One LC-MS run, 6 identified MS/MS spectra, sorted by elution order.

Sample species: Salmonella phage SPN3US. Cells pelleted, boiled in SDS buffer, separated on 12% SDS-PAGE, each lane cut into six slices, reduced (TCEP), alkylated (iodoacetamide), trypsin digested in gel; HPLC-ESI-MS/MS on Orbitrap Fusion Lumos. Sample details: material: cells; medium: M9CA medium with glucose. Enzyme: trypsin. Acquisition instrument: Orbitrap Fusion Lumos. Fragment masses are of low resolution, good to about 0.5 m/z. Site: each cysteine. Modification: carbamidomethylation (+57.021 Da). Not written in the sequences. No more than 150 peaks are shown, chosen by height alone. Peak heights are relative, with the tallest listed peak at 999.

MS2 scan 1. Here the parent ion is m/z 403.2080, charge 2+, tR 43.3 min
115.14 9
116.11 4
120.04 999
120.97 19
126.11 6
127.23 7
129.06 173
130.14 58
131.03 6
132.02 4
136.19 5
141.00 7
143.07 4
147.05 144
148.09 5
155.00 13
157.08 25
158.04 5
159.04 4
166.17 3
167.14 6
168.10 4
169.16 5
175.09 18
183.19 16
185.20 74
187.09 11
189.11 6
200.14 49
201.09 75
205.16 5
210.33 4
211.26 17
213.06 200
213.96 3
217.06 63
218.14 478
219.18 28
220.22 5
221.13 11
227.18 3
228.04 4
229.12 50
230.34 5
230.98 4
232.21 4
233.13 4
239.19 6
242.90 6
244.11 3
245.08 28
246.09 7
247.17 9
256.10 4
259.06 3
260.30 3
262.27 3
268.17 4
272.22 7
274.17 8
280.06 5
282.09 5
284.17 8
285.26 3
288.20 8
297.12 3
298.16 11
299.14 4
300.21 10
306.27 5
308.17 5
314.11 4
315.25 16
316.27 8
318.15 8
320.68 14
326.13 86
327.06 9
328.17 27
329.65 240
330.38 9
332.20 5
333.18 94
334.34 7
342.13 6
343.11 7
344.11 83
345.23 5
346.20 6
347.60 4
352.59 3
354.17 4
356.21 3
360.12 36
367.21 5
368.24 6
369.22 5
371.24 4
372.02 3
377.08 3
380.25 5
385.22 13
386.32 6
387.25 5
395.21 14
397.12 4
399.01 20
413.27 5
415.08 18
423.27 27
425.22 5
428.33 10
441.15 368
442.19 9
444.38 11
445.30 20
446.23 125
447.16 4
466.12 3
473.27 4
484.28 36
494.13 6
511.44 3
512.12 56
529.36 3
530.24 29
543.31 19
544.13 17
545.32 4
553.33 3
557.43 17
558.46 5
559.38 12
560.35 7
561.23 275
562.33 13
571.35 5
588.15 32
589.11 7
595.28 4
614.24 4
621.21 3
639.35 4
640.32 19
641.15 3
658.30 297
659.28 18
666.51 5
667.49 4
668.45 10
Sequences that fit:
1. FPDLDAK [99%]
Error: -0.4 ppm; Bond coverage: 6 of 6; Order not shown by the fragments: none
Fragment assignments: 218.14 is y2 | 658.30 is y6 | 561.23 is y5 | 329.65 is y6²⁺ | 129.06 is y1-H2O | 147.05 is y1 | 446.23 is y4 | 333.18 is y3 | 201.09 is y2-NH3 | 217.06 is a2 | 200.14 is y2-H2O | 360.12 is b3 | 588.15 is b5 | 245.08 is b2 | 562.33 is y5+i | 589.11 is b5+i | 447.16 is y4+i

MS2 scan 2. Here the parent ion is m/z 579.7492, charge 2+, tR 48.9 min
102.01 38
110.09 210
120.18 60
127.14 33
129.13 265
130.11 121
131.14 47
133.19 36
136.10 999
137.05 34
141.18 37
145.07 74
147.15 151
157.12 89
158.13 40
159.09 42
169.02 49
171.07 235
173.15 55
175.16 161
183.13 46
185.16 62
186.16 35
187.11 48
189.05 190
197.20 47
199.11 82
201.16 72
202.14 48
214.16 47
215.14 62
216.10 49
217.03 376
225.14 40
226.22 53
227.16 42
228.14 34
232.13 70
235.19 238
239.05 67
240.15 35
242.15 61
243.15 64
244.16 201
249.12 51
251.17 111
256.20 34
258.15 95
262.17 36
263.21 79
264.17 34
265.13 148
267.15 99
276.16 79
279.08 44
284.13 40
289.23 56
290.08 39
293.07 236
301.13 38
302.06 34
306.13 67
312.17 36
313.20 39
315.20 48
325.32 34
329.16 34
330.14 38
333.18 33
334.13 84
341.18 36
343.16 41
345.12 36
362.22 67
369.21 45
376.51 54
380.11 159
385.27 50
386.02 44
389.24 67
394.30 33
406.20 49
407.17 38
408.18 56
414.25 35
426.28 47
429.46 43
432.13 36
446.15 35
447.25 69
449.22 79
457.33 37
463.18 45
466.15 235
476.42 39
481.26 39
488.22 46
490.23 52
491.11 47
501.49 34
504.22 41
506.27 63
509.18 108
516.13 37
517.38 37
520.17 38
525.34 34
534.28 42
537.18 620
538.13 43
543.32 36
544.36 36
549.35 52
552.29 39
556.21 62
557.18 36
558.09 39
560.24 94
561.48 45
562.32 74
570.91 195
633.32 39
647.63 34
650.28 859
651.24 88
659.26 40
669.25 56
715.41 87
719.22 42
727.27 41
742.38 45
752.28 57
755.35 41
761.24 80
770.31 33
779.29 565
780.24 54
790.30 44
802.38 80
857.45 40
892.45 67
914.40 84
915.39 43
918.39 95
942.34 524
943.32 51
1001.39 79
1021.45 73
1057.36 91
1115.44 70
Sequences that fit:
1. TDYELACMR [99%]
Error: -0.6 ppm; Bond coverage: 8 of 8; Order not shown by the fragments: none
Fragment assignments: 136.10 is Imm-Y | 650.28 is y5 | 537.18 is y4 | 779.29 is y6 | 942.34 is y7 | 217.03 is b2 | 466.15 is y3 | 570.91 is precursor-H2O²⁺ | 189.05 is a2 | 175.16 is y1 | 380.11 is b3 | 509.18 is b4 | 1057.36 is y8 | 157.12 is y1-H2O | 651.24 is y5+i | 199.11 is b2-H2O | 761.24 is y6-H2O | 306.13 is y2 | 780.24 is y6+i | 943.32 is y7+i | 538.13 is y4+i

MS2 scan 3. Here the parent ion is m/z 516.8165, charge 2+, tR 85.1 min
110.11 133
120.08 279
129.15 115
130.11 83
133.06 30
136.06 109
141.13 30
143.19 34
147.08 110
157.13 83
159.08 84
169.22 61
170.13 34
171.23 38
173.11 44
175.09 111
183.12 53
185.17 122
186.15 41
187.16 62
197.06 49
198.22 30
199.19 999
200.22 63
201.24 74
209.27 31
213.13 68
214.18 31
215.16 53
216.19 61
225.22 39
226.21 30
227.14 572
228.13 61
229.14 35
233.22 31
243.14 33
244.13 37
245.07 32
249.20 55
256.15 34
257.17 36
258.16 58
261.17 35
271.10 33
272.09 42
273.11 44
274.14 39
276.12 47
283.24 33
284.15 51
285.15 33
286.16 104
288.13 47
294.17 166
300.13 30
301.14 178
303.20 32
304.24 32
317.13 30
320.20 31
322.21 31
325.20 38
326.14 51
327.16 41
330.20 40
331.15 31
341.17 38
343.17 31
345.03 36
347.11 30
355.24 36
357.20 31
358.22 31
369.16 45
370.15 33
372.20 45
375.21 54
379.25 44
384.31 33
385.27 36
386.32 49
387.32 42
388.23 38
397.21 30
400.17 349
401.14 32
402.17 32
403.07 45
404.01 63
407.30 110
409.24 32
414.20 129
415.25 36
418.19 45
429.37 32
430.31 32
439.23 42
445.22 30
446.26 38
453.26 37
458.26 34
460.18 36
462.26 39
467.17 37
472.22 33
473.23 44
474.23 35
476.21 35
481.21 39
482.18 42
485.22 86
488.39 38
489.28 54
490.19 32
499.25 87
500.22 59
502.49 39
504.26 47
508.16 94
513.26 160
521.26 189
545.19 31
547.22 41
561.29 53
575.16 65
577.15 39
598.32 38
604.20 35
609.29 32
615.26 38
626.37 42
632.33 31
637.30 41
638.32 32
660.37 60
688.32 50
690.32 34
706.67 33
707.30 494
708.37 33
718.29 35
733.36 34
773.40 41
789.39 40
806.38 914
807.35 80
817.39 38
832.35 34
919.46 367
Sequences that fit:
1. ILVWNIFK [99%]
Error: +1.6 ppm; Bond coverage: 7 of 7; Order not shown by the fragments: none
Fragment assignments: 199.19 is a2 | 806.38 is y6 | 227.14 is b2 | 707.30 is y5 | 919.46 is y7 | 120.08 is Imm-F | 521.26 is y4 | 294.17 is y2 | 129.15 is y1-H2O | 407.30 is y3 | 147.08 is y1 | 159.08 is Imm-W | 807.35 is y6+i | 326.14 is b3 | 626.37 is b5 | 708.37 is y5+i | 609.29 is b5-NH3

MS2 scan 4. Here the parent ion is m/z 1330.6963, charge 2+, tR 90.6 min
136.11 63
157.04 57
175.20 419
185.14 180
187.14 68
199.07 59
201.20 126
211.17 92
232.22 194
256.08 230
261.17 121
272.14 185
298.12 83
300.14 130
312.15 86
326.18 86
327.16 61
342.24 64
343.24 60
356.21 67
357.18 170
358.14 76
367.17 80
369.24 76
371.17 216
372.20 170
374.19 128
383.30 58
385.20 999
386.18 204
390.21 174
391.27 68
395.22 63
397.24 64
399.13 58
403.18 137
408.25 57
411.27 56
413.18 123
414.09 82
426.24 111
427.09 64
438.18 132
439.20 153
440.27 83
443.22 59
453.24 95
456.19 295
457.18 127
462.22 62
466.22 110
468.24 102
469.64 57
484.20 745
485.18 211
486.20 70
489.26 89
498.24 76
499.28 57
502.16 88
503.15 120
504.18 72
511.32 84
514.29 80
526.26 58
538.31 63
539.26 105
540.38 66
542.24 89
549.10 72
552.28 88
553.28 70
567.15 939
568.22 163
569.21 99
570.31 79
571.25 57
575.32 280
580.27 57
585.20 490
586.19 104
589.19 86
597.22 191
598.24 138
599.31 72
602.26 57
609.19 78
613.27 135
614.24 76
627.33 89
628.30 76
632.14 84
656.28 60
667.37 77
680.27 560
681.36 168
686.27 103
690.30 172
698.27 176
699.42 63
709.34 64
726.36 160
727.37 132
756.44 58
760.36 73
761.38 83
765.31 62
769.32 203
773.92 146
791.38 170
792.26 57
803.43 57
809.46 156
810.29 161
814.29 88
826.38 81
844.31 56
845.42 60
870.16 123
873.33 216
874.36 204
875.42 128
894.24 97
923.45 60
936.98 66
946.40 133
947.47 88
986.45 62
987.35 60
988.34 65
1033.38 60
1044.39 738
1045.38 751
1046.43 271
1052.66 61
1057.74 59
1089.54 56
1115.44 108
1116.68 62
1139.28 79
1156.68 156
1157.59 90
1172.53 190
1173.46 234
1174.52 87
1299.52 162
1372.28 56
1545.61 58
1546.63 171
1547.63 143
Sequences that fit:
1. LAAEVLEM[+15.9949]IEPYIKPGVTTGELDR [99%]
Error: +0.1 ppm; Bond coverage: 16 of 23; Order not shown by the fragments: L1-A2, P11-I13, P15-V17, G20-E21, L22-D23
Fragment assignments: 385.20 is b4 | 484.20 is b5 | 1044.39 is y10 | 175.20 is y1 | 456.19 is a5 | 256.08 is b3 | 873.33 is b8 | 485.18 is b5+i | 386.18 is b4+i | 597.22 is b6 | 1172.53 is y11 | 272.14 is y2-H2O | 185.14 is b2 | 698.27 is a7 | 690.30 is y6 | 357.18 is a4 | 791.38 is y7 | 726.36 is b7 | 403.18 is y3 | 466.22 is b5-H2O | 1115.44 is b10 | 589.19 is y5 | 367.17 is b4-H2O | 136.11 is Imm-Y | 986.45 is b9 | 845.42 is a8 | 1545.61 is y14 | 792.26 is y7+i

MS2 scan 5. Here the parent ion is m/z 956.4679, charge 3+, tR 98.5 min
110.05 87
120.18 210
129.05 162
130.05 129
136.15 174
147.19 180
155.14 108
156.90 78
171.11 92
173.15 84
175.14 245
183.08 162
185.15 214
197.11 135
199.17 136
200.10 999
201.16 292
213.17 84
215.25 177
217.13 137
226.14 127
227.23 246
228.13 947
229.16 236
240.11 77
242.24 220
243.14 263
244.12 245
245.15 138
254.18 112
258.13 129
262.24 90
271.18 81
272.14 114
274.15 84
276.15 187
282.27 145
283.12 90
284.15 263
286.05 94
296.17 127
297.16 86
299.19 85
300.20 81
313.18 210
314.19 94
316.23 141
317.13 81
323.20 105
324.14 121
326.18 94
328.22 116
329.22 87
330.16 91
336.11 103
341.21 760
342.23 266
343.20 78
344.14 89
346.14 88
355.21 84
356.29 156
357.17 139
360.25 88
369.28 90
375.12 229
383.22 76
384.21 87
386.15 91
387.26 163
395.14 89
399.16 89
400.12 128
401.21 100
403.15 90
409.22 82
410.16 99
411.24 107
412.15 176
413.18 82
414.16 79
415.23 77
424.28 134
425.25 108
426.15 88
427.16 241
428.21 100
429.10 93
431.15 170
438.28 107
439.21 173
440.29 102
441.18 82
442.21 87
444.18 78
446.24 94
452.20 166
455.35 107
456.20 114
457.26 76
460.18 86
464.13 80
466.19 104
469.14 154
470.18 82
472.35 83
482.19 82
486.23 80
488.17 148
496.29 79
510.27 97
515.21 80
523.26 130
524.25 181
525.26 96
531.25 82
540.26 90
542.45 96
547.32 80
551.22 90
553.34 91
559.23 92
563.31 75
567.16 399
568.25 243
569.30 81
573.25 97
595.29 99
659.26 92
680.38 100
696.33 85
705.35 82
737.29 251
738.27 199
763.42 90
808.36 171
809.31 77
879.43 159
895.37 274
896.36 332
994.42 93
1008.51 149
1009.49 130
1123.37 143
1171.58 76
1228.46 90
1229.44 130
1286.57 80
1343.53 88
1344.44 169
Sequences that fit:
1. IEENSDIGFASGLTFYEDGNLAHLVR [90%]
Error: +1.6 ppm; Bond coverage: 12 of 25; Protein match: Uncharacterized protein (SPN3US_0225, G5DEW8); Species: Salmonella phage; Order not shown by the fragments: I1-E2, E3-N4, D6-A10, S11-F15, Y16-E17, G19-L21
Fragment assignments: 896.36 is y16²⁺ | 243.14 is b2 | 175.14 is y1 | 120.18 is Imm-F | 524.25 is y4 | 136.15 is Imm-Y | 387.26 is y3 | 879.43 is y8 | 595.29 is y5 | 573.25 is b5 | 994.42 is y9 | 344.14 is a3 | 110.05 is Imm-H | 274.15 is y2 | 486.23 is b4 | 1286.57 is y11

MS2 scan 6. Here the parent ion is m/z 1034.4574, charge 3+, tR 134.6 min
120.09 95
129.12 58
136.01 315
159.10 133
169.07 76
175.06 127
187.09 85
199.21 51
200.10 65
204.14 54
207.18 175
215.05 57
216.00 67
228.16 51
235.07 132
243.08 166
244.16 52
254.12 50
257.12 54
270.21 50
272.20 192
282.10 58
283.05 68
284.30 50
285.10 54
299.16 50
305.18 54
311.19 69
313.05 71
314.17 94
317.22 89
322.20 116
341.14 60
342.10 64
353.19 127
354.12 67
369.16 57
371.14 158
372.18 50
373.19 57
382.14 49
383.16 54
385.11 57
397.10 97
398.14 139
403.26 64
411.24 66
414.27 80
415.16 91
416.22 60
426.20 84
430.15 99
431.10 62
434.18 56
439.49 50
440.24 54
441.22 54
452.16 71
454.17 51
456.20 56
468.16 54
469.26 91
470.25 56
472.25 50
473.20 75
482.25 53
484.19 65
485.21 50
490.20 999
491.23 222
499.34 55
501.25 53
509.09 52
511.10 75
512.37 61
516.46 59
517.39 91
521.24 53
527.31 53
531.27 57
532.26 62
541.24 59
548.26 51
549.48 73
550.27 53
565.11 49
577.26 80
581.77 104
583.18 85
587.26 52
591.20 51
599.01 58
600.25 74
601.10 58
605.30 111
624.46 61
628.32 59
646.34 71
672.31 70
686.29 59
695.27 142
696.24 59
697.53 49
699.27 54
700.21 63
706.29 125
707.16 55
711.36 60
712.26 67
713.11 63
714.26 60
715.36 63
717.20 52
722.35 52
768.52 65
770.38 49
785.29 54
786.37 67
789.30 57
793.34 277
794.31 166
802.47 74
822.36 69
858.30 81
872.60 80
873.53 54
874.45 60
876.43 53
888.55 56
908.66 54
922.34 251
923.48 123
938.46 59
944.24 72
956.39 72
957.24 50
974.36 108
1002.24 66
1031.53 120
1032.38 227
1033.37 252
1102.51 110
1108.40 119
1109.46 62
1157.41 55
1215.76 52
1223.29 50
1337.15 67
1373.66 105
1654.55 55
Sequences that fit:
1. SFYFDTNVAYSVNQQNDWESTDPAFR [90%]
Error: +0.9 ppm; Bond coverage: 11 of 25; Order not shown by the fragments: S1-F2, F4-V8, A9-D17, P23-A24
Fragment assignments: 490.20 is y4 | 136.01 is Imm-Y | 793.34 is y7 | 922.34 is y8 | 491.23 is y4+i | 794.31 is y7+i | 398.14 is b3 | 159.10 is Imm-W | 235.07 is b2 | 175.06 is y1 | 706.29 is y6 | 923.48 is y8+i | 1108.40 is y9 | 322.20 is y2 | 605.30 is y5 | 974.36 is b8 | 397.10 is y7²⁺ | 120.09 is Imm-F | 858.30 is b7-NH3 | 473.20 is y4-NH3 | 956.39 is b8-H2O | 1109.46 is y9+i | 707.16 is y6+i | 587.26 is y5-H2O | 957.24 is b8-H2O+i | 472.25 is y4-H2O